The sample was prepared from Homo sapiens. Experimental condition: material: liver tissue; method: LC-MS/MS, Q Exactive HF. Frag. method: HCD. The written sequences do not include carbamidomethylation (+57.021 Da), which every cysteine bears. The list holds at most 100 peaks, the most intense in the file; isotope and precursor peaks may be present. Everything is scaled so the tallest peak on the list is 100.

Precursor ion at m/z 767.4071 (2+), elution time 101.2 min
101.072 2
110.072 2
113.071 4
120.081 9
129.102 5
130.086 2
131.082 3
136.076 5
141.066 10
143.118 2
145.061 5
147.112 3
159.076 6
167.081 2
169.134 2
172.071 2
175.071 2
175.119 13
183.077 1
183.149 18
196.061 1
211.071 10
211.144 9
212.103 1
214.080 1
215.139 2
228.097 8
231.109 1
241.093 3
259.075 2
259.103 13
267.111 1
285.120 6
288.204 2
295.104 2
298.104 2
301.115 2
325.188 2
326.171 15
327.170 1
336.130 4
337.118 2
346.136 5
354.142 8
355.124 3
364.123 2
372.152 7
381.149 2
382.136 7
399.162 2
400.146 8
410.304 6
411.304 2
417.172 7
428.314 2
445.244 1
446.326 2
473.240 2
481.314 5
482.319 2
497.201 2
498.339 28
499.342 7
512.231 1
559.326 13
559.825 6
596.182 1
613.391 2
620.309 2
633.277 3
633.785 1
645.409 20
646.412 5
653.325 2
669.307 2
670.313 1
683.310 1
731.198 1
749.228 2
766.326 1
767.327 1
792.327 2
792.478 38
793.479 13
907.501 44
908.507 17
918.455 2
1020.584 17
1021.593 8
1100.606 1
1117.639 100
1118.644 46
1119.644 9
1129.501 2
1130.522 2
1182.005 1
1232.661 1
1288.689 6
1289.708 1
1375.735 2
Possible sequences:
* ASSGNPLDFFPILR 99%
Calculated monoisotopic mass: 1532.7987 Da | Precursor error: +0.6 ppm | Protein: Cytochrome P450 1A2 (CYP1A2, P05177) | Taxon: Homo sapiens | Residues whose order the peaks leave open: A1-S2, G4-N5, P11-I12
Fragment annotation: 175.119: y1, 288.204: y2, 498.339: y4, 645.409: y5, 792.478: y6, 907.501: y7, 1020.584: y8, 1117.639: y9, 559.326: y9^2+, 1288.689: y11, 1375.735: y12, 159.076: b2, 417.172: b5, 481.314: y4-17, 445.244: y7-18^2+, 1100.606: y9-17, 141.066: b2-18, 228.097: b3-18, 285.120: b4-18, 399.162: b5-18, 400.146: b5-17, 497.201: b6-17, 131.082: a2, 145.061: SG internal, 172.071: GN internal, 175.071: SS internal, 183.149: PL-28 internal, 211.144: PL internal, 212.103: NP internal, 241.093: SGN-18 internal, 259.103: SGN internal, 325.188: NPL internal, 326.171: PLD internal, 346.136: SSGN internal, 473.240: PLDF internal, 620.309: PLDFF internal, 120.081: immonium F, 482.319: y4-17 isotope, 499.342: y4 isotope, 559.825: y9^2+ isotope, 646.412: y5 isotope, 793.479: y6 isotope, 908.507: y7 isotope, 1021.593: y8 isotope, 1118.644: y9 isotope, 1119.644: y9 2nd isotope